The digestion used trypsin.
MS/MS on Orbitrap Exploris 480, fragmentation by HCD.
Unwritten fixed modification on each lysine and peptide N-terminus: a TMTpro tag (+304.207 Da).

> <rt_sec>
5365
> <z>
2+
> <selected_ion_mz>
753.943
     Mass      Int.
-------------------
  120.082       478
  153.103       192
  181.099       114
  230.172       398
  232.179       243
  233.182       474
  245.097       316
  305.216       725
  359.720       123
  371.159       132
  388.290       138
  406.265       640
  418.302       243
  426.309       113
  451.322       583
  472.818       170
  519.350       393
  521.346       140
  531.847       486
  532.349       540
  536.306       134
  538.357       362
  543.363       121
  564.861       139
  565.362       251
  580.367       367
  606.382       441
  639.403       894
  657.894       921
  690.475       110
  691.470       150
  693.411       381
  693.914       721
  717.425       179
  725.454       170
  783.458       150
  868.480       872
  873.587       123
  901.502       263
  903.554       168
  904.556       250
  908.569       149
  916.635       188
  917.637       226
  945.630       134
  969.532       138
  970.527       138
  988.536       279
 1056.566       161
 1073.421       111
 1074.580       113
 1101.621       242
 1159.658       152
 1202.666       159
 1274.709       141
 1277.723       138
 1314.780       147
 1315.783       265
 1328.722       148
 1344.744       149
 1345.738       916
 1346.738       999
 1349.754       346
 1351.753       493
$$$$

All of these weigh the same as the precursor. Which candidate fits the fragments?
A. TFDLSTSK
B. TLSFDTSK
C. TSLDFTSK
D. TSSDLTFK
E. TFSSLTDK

B (TLSFDTSK). Looking at matched b and y ions, we get 8 for A, 12 for B, 10 for C, 4 for D and 4 for E.

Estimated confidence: secure
Peak assignments: {"y1": 451.322, "y2": 538.357, "y3": 639.403, "y5": 901.502, "y6": 988.536, "y7": 1101.621, "b1": 406.265, "b2": 519.350, "b3": 606.382, "b5": 868.480, "b6": 969.532, "b7": 1056.566, "y6-H2O": 970.527, "Imm-F": 120.082, "cleaved tag": 305.216}